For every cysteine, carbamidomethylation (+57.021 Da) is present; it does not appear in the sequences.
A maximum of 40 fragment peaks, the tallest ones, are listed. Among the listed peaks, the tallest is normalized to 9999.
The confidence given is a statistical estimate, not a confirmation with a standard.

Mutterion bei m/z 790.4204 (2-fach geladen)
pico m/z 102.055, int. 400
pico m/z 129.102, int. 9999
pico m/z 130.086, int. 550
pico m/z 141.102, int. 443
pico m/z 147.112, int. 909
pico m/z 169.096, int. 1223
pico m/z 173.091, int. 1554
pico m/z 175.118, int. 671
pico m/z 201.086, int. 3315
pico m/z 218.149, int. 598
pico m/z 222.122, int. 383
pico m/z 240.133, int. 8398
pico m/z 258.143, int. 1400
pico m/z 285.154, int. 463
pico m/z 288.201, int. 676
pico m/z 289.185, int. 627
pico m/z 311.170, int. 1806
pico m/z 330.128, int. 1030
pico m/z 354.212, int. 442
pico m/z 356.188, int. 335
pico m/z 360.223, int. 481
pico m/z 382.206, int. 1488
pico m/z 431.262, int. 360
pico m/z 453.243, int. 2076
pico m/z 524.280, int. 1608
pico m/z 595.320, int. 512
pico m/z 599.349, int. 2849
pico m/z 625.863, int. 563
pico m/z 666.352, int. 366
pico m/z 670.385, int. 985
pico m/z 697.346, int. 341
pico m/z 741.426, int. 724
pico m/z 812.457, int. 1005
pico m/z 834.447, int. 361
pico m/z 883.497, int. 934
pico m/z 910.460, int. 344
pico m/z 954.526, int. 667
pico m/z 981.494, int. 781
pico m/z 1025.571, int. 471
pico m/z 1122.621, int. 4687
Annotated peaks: {"147.11": "y1 +K", "218.15": "y2 +A", "289.19": "y3 +A", "360.22": "y4 +A", "431.26": "y5 +A", "599.35": "y7 +PA", "670.39": "y8 +A", "741.43": "y9 +A", "812.46": "y10 +A", "883.50": "y11 +A", "954.53": "y12 +A", "1025.57": "y13 +A", "1122.62": "y14 +P", "625.86": "y15++ +K", "201.09": "b2 +AE", "330.13": "b3 +E", "697.35": "b7", "910.46": "b10 +AAA", "981.49": "b11 +A", "129.10": "y1-H2O", "130.09": "y1-NH3", "173.09": "a2", "141.10": "int. PA-CO", "169.10": "int. PA", "240.13": "int. PAA", "258.14": "int. EK", "285.15": "int. AAAA", "311.17": "int. PAAA", "382.21": "int. PAAAA", "453.24": "int. PAAAAA", "102.06": "immonium E"}
Top candidate: AEEKPAAAAAAPAAAAAK (99%)
Chemical formula: C68H114N20O23; Share of listed intensity explained: 91%

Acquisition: Digestion enzyme: trypsin. Mass spectrometer Q Exactive HF, fragmentation HCD.